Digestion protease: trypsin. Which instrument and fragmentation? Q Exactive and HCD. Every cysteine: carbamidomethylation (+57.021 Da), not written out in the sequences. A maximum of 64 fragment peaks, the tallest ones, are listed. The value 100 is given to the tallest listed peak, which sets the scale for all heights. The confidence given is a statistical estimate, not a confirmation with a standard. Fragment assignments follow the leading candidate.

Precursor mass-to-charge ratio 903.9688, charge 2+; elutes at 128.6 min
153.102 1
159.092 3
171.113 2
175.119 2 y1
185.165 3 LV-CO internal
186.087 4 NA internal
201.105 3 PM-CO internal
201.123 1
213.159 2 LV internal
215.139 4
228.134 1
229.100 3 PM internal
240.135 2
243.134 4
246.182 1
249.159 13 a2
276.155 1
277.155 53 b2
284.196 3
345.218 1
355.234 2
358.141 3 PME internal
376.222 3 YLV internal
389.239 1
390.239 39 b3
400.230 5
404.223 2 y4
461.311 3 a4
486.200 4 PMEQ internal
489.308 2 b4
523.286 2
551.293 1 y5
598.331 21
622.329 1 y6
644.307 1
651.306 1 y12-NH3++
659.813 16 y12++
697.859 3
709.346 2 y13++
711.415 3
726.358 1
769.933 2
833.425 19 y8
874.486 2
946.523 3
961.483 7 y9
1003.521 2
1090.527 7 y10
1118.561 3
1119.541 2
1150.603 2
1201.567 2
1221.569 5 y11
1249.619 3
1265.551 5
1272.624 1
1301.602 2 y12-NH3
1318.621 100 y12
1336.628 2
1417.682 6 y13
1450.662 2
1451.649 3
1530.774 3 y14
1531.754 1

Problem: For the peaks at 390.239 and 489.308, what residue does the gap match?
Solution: Delta = 99.069; match: valine (V) (residue mass 99.068).

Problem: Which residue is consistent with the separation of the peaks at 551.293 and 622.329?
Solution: That is a gap of 71.036, so it matches alanine (A) (residue mass 71.037).

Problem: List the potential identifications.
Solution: IYLVPMEQPNAFATGR (prob. 90%)

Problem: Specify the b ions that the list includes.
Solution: b2, b3 and b4.